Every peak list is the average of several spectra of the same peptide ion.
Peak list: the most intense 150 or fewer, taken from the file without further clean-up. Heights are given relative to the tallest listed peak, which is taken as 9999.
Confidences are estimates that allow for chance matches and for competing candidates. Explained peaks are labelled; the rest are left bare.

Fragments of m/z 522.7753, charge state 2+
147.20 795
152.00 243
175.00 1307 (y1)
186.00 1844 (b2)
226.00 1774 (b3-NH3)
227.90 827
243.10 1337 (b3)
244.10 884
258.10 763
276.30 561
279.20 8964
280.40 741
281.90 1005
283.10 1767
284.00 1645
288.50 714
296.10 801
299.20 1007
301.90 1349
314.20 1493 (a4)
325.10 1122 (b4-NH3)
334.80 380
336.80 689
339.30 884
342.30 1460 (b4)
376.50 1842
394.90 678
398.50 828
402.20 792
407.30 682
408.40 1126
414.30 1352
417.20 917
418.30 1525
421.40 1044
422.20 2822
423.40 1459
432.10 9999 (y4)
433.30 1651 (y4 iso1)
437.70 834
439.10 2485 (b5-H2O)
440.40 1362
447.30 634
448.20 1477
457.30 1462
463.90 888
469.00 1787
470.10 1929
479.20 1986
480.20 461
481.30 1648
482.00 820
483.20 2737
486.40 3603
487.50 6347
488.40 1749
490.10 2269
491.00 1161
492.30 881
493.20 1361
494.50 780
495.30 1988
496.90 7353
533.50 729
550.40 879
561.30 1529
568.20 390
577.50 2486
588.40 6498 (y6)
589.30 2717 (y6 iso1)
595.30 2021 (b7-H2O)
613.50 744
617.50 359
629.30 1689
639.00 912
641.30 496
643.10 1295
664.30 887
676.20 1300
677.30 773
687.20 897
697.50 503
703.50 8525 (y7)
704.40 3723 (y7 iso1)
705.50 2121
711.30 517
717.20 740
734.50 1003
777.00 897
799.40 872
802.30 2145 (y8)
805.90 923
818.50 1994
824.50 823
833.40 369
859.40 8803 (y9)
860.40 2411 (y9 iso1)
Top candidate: GQGVDGVGTVR
Chance of being right: 0.99
Alternatives: none
Molecular formula: C42H73N15O16
Monoisotopic mass: 1043.5360 Da
Intensity explained: 36%
Protein: Uncharacterized solute carrier family 35 member C320.08 (SPCC320.08, O59785)

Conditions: This sample is of Schizosaccharomyces pombe origin. The method of fragmentation was CID. The fragment scans are low resolution (about ±0.5 m/z).